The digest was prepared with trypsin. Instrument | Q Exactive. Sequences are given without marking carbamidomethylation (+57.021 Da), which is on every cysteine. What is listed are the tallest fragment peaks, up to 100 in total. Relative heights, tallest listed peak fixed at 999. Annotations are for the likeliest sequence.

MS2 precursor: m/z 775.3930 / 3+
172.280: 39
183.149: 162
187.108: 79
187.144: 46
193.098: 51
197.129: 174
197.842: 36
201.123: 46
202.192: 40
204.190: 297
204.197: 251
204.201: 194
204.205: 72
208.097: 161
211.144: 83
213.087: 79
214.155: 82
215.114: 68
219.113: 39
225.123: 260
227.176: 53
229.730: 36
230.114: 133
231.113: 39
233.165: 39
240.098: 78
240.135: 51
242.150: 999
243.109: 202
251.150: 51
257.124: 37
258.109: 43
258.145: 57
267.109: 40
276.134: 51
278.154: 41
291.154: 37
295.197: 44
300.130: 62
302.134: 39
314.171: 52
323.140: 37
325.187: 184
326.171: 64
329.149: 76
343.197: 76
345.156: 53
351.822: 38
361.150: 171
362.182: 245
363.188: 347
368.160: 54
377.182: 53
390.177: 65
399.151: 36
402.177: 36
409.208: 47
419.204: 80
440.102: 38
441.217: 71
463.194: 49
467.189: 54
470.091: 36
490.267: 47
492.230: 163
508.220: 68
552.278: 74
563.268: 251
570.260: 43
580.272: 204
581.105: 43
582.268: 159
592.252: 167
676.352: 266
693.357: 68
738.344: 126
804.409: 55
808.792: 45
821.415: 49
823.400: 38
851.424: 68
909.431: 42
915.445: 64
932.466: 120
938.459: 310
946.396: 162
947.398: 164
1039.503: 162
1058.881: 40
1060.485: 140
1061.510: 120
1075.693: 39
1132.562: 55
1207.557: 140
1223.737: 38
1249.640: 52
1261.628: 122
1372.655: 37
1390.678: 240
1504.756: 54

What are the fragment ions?
y3 +SEK (363.188), y4 +E (492.230), y5 +A (563.268), y6 +L (676.352), y7 +Q (804.409), y8 +Q (932.466), y9 +E (1061.510), y11 +SL (1261.628), y12 +E (1390.678), b2 +LQ (242.150), b7 (821.415), y2-H2O (258.145), y8-NH3 (915.445), y12-H2O (1372.655), b2-NH3 (225.123), b10-H2O (1132.562), a2 (214.155), internal LAE (314.171), internal AEEH (467.189)

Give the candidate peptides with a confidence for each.
LQLAEEHIESLEQQLAESEK (near certain, 99%)

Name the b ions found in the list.
b2 and b7.

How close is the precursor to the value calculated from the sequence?
The computed m/z is 775.3921; the error is therefore +1.2 ppm.

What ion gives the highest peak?
The peak at m/z 242.150 belongs to b2, i.e. the first 2 residues (LQ), charge 1+.